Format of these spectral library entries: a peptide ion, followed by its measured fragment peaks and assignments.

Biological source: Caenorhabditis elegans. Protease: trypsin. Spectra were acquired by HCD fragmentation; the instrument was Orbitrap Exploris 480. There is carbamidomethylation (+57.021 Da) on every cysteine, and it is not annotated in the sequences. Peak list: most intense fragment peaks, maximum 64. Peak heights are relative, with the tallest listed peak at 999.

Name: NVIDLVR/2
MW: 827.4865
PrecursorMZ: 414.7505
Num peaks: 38
120.081 53
127.086 84
129.102 17
141.101 122
169.096 148
170.918 12
175.118 161 y1
185.164 44 int. VI-CO
186.123 996 a2
199.180 16
213.161 22 int. VI
214.118 212 b2
217.132 15
229.117 31 int. ID
257.160 40 y2-NH3
265.153 44
274.116 16
274.187 49 y2
327.201 15 b3
341.971 13
342.203 38 int. IDL
361.159 14
362.722 19
387.270 239 y3
397.721 110
444.242 15
485.267 20 y4-NH3
502.296 425 y4
517.790 16
596.521 12
598.356 26 y5-NH3
599.343 16
615.379 999 y5
621.165 15
714.449 35 y6
724.432 156
732.139 14
747.053 15
Assignment confidence: 0.98

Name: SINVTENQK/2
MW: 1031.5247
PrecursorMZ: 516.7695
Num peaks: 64
120.080 30
128.107 23
129.101 183 y1-H2O
130.086 72 y1-NH3
136.075 52
147.112 102 y1
173.127 999 a2
175.118 30
186.122 126 int. NV-CO
201.122 205 b2
214.118 52 int. NV
215.139 30
237.133 22
240.134 38
257.160 46 y2-H2O
258.110 25
258.142 132 y2-NH3
275.170 76 y2
288.203 38
303.142 115
315.163 130 b3
320.169 85
365.190 25
379.218 28
385.217 25
386.204 34
388.717 93
389.215 154 y3
402.714 297
438.252 68
452.248 94
460.764 28
499.278 33
500.245 41 y4-H2O
502.308 40
507.790 109
530.311 77
601.383 64
602.280 28 y5-NH3
619.301 306 y5
619.418 22
629.373 161
639.371 44
667.363 372
667.498 24
674.337 36
712.430 79
718.369 121 y6
728.364 25
729.441 42
730.455 22
757.431 191
789.409 21
804.427 49
815.383 79 y7-NH3
832.410 459 y7
832.606 25
857.507 41
858.489 22
884.419 22
885.488 71
886.480 64
904.499 29
918.450 28
Assignment confidence: 0.99

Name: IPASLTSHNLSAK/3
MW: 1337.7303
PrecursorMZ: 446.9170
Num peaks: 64
120.080 110
129.102 241 y1-H2O
130.086 157 y1-NH3
141.102 403 int. PA-CO
147.112 271 y1
159.076 56 int. AS
159.113 100
169.097 345 int. PA
173.128 125
175.119 57
183.149 89 a2
200.084 47
200.137 50 y2-H2O
201.123 81 y2-NH3
211.143 116 b2
218.148 112 y2
238.119 61 int. PAS-H2O
251.166 69
254.151 69
256.129 132 int. PAS
257.136 45
305.181 140 y3
308.678 67
335.186 121 y6^2
341.218 45 a4
347.678 44
351.202 41 b4-H2O
365.222 114
369.213 42 b4
375.232 54
378.702 82 y7^2
403.219 113
403.554 120
404.702 94
409.220 999 y12^3
418.262 62 y4
429.223 151 y8^2
452.238 43 b9-H2O^2
461.240 70 b9^2
485.768 83 y9^2
495.751 66
504.755 57
520.274 79 y10-H2O^2
520.776 86 y10-NH3^2
529.282 386 y10^2
532.308 195 y5
555.797 98 y11-H2O^2
564.802 416 y11^2
604.823 58
613.331 346 y12^2
640.301 48
669.369 88 y6
670.363 49
693.318 52
705.397 76
756.395 190 y7
790.412 40
795.384 44
857.445 400 y8
911.457 41
970.526 87 y9
1057.567 160 y10
1128.585 78 y11
1129.604 46
Assignment confidence: 0.99